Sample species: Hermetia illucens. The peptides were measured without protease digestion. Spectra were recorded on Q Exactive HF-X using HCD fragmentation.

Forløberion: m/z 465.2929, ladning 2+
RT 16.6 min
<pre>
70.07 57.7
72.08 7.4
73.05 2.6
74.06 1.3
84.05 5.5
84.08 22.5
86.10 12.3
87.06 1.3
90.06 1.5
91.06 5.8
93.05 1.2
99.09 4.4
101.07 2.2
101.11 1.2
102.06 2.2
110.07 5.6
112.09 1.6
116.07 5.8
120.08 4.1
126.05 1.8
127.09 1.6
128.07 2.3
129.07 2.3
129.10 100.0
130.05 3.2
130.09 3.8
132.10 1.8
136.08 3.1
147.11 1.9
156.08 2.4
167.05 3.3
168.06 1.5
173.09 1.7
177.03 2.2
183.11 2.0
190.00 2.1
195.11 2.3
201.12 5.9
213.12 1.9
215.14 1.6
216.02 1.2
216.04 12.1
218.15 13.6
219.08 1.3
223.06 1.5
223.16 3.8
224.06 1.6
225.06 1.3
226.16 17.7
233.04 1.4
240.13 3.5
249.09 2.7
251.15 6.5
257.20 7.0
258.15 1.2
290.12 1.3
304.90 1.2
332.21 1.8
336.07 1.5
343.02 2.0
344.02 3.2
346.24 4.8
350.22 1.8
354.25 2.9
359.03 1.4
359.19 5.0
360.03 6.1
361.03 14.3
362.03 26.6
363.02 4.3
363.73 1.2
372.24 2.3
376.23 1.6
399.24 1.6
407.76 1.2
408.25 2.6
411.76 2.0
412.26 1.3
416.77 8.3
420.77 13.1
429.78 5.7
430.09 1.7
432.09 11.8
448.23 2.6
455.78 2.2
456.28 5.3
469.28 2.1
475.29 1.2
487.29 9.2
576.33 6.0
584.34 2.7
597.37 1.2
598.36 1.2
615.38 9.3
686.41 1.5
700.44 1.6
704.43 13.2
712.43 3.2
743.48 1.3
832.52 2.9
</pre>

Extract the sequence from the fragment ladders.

Precursor m/z 465.2929, charge 2+, neutral mass 928.571 Da.

The y series goes from the C-terminus, and its starting value is water plus a proton (19.018):
y1 90.06: +71.04 = A
y2 218.15: +128.09 = K
y3 346.24: +128.09 = K
y4 475.29: +129.05 = E
y5 576.33: +101.04 = T
y6 704.43: +128.10 = K
y7 832.52: +128.09 = K
Last y ion to MH+: 97.06 = P

Beginning at a proton (1.007), read the b ions from the N-terminus:
b2 226.16: +225.15 = possibly K + P (order not shown)
b3 354.25: +128.09 = K
b5 584.34: +230.09 = possibly E + T, or M + V (order not shown)
b6 712.43: +128.09 = K
From: last b ion; to: whole peptide (MH+ - H2O); difference: 199.14 = possibly A + K (order not shown)

This spectrum was matched to PKKTEKKA, which has a computed mass of 928.571 Da.

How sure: secure, 99%
Peak assignments: 70.07 is Imm-P, 74.06 is Imm-T, 84.05 is Imm-E-H2O, 84.08 is Imm-K-NH3, 90.06 is y1, 101.11 is Imm-K, 102.06 is Imm-E, 201.12 is y2-NH3, 218.15 is y2, 226.16 is b2, 346.24 is y3, 354.25 is b3, 407.76 is y7-H2O++, 408.25 is y7-NH3++, 411.76 is b7-H2O++, 412.26 is b7-NH3++, 416.77 is y7++, 420.77 is b7++, 456.28 is prec-H2O++, 475.29 is y4, 487.29 is KKTE internal, 576.33 is y5, 584.34 is b5, 686.41 is y6-H2O, 704.43 is y6, 712.43 is b6, 832.52 is y7